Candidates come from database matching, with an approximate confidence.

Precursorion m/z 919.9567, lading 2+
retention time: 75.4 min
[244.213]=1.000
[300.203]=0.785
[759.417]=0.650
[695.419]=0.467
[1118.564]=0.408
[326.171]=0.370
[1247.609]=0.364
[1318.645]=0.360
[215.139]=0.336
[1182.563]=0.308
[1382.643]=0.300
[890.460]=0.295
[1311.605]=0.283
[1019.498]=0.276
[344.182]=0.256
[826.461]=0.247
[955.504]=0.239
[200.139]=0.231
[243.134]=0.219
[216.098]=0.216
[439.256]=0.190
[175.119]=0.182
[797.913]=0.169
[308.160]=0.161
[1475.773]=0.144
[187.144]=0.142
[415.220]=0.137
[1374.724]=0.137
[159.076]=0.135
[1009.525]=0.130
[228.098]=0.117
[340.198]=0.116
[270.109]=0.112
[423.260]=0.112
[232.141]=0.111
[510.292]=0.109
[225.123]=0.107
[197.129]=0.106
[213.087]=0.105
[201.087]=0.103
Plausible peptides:
  ELTLAEYEMPGLM(ox)AVR (confidence 99%)
Elemental formula: C80H131N19O26S2
Mass error: +1.9 ppm
Share of listed intensity explained: 60%
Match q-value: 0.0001
From protein: Adenosylhomocysteinase (EHI_068250, C4LU18)
Residues: 20-35
Precursor neutral mass: 1837.899 Da
Residues the ladder does not order: E1-L2, P10-V15
Explained peaks: {"175.12": "y1", "215.14": "a2", "225.12": "b2-H2O", "243.13": "b2", "326.17": "b3-H2O", "344.18": "b3", "415.22": "internal TLAE", "439.26": "b4-H2O", "510.29": "b5-H2O", "695.42": "y7-CH4SO", "759.42": "y7", "826.46": "y8-CH4SO", "890.46": "y8", "955.50": "y9-CH4SO", "1019.50": "y9", "1118.56": "y10-CH4SO", "1182.56": "y10", "1247.61": "y11-CH4SO", "1311.61": "y11", "1318.65": "y12-CH4SO", "1382.64": "y12"}

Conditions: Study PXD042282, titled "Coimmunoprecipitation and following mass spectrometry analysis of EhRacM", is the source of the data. Sample organism: Entamoeba histolytica HM-1:IMSS. Enzyme used for proteolysis: trypsin. These spectra were measured on Orbitrap Fusion Lumos.